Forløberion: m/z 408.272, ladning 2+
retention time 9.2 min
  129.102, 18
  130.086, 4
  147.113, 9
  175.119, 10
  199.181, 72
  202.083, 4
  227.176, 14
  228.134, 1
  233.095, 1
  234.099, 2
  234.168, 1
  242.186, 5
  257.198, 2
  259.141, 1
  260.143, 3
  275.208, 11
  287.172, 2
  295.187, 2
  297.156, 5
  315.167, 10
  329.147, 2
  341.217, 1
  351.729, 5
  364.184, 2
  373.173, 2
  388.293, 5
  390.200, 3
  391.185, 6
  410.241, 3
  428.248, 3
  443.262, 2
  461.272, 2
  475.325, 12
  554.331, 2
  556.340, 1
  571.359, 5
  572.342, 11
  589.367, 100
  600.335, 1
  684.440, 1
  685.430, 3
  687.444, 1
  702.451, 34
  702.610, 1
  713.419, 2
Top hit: LINSLKK
Confidence: 0.98
Other possibilities: none found
Modified residues: none
Formula: C37H70N10O10
Backbone bonds with an ion: 6 of 6
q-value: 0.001
Taxon: Methanococcus maripaludis
Observed mass: 814.529 Da
Residues the ladder does not order: none
Annotation: 147.113 -> y(1); 275.208 -> y(2); 388.293 -> y(3); 475.325 -> y(4); 589.367 -> y(5); 295.187 -> y(5)^2; 702.451 -> y(6); 351.729 -> y(6)^2; 227.176 -> b(2); 341.217 -> b(3); 428.248 -> b(4); 129.102 -> y(1)-H2O; 130.086 -> y(1)-NH3; 257.198 -> y(2)-H2O; 571.359 -> y(5)-H2O; 572.342 -> y(5)-NH3; 684.440 -> y(6)-H2O; 685.430 -> y(6)-NH3; 410.241 -> b(4)-H2O; 199.181 -> a(2); 202.083 -> internal-NS; 228.134 -> internal-IN; 242.186 -> internal-LK; 297.156 -> internal-INS-H2O; 315.167 -> internal-INS; 443.262 -> internal-NSLK

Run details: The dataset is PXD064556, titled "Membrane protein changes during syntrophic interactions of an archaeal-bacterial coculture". The study's record names Nitratidesulfovibrio vulgaris str. Hildenborough and Methanococcus maripaludis S2. Digested with trypsin. The measurements used Orbitrap Exploris 480 as the mass spectrometer and HCD for fragmentation.